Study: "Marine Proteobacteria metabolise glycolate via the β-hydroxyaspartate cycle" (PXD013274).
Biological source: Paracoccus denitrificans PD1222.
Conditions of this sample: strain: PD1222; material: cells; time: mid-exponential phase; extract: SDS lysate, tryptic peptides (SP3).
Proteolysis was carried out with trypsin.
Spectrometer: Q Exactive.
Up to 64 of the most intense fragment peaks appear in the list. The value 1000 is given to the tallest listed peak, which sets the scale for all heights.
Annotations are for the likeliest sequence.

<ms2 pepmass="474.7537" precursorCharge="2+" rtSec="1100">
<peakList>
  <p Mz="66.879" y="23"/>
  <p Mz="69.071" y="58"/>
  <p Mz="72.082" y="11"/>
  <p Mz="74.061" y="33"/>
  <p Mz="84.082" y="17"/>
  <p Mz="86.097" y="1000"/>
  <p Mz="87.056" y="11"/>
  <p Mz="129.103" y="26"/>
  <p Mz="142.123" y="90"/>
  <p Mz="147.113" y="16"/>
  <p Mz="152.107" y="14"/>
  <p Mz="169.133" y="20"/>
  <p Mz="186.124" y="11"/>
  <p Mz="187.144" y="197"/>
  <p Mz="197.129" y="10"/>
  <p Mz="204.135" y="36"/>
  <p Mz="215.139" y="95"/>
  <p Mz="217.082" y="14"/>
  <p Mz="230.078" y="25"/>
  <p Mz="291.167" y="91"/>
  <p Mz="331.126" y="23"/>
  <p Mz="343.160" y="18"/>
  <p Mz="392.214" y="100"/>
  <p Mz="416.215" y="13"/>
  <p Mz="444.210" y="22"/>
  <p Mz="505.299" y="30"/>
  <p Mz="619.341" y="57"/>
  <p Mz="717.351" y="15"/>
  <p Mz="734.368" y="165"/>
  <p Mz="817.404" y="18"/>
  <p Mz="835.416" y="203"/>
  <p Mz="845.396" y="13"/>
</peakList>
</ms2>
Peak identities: {"y1+ +K": 147.113, "y2+ +G": 204.135, "y3+ +S": 291.167, "y4+ +T": 392.214, "y5+ +L": 505.299, "y6+ +N": 619.341, "y7+ +D": 734.368, "y8+ +T": 835.416, "b2+ +IT": 215.139, "b4+ +DN": 444.210, "y1-H2O+": 129.103, "y2-H2O+": 186.124, "y8-H2O+": 817.404, "b2-H2O+": 197.129, "a2+": 187.144, "a4+": 416.215, "internal TD": 217.082, "internal DN": 230.078, "internal TDN": 331.126, "internal DNL": 343.160, "imm(T)": 74.061, "imm(K-NH3)": 84.082, "imm(L/I)": 86.097, "imm(N)": 87.056}
Rank 1: ITDNLTSGK, probability 0.99
Formula: C39H69N11O16
Calculated mass: 947.4924 Da
Cleavages seen: 8 of 8
Source protein: ferredoxin--NADP(+) reductase (Pden_0658, A1AZS6)
Residues: 210-218
Taxon: Paracoccus denitrificans
Stretches of unproven order: none